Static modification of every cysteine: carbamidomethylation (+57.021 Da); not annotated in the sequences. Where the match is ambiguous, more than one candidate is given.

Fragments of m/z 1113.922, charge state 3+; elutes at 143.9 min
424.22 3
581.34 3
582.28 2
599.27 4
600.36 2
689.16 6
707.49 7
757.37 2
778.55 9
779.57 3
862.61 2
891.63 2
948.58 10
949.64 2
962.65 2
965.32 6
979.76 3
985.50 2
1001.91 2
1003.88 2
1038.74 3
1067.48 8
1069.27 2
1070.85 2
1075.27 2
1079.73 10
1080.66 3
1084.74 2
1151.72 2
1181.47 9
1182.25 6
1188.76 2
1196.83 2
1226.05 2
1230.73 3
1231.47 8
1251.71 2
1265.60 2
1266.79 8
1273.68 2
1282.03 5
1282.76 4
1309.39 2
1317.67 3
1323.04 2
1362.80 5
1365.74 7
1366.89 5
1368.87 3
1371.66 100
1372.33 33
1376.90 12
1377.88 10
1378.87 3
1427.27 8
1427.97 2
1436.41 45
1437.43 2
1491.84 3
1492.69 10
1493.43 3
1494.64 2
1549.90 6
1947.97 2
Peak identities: 707.49 (y_7) | 778.55 (y_8 +A) | 891.63 (y_9 +I) | 948.58 (y_10 +G) | 1079.73 (y_11 +M) | 1376.90 (y_14 +PSI) | 689.16 (y_14 2+) | 1491.84 (y_15 +D) | 965.32 (y_20 2+) | 1038.74 (y_21 2+ +F) | 1067.48 (y_22 2+ +G) | 1181.47 (y_24 2+ +LD) | 1230.73 (y_25 2+ +V) | 1371.66 (y_28 2+ +PLA) | 1492.69 (y_30 2+ +IE) | 599.27 (b_5) | 979.76 (b_9) | 1196.83 (b_23 2+) | 1282.03 (b_25 2+ +GI) | 1365.74 (b_27 2+ +AP) | 581.34 (b_5-H2O) | 862.61 (b_8-H2O) | 779.57 (y_8 isotope) | 949.64 (y_10 isotope) | 1080.66 (y_11 isotope) | 1377.88 (y_14 isotope)
Top hit: ELNIEPLAVLDGFGSHGVDPSIMGIAPVGAVEK[Label:13C(6)15N(2)] - 98%
Modifications: a heavy SILAC label on K33
Chemical formula: C143[13C]6H239N35[15N]2O47S
Calculated monoisotopic mass: 3338.7312 Da
Bonds covered: 15 of 32
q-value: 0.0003

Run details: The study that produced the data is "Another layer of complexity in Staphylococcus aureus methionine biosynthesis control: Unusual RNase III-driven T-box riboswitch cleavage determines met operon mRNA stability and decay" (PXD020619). Derived from Staphylococcus aureus subsp. aureus str. Newman. Proteolytic enzyme: trypsin. The fragments were produced by CID. Fragment masses are of low resolution, good to about 0.5 m/z.